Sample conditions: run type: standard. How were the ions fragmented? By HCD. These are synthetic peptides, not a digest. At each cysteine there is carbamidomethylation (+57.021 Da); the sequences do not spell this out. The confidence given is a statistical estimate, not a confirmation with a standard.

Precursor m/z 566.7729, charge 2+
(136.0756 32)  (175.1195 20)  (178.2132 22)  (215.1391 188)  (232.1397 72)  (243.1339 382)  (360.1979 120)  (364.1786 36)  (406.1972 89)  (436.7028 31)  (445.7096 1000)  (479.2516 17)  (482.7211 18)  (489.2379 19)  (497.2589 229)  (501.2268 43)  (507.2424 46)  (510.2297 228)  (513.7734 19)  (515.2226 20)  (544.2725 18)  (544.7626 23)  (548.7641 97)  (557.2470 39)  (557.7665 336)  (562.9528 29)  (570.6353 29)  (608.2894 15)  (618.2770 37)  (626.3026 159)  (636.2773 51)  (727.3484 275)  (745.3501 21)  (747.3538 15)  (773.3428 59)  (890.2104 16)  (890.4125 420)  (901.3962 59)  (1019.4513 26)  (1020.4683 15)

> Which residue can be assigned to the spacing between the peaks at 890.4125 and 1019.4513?
Gap: 129.0388 | Match: glutamate (E) | Residue mass: 129.0426

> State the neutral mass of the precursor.
1131.531 Da, found by subtracting 1.00728 from the m/z and multiplying the difference by 2.

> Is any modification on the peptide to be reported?
No, there is none to report.

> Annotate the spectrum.
175.1195: y(1)+
232.1397: y(2)+
360.1979: y(3)+
497.2589: y(4)+
626.3026: y(5)+
727.3484: y(6)+
364.1786: y(6)++
890.4125: y(7)+
445.7096: y(7)++
1019.4513: y(8)+
510.2297: y(8)++
243.1339: b(2)+
406.1972: b(3)+
507.2424: b(4)+
636.2773: b(5)+
773.3428: b(6)+
901.3962: b(7)+
608.2894: y(5)-H2O+
436.7028: y(7)-H2O++
501.2268: y(8)-H2O++
489.2379: b(4)-H2O+
618.2770: b(5)-H2O+
215.1391: a(2)+
479.2516: a(4)+
745.3501: a(6)+
557.7665: parent-H2O++
136.0756: imm Y

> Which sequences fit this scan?
LEYTEHQGR, probability 99%

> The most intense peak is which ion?
The m/z 445.7096 peak is y(7)++, meaning the last 7 residues (YTEHQGR), charge 2+.

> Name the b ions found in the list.
b2, b3, b4, b5, b6 and b7.

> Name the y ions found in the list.
y1, y2, y3, y4, y5, y6, y7 and y8.

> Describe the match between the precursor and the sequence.
That is an error of +0.3 ppm, since the calculated m/z is 566.7727.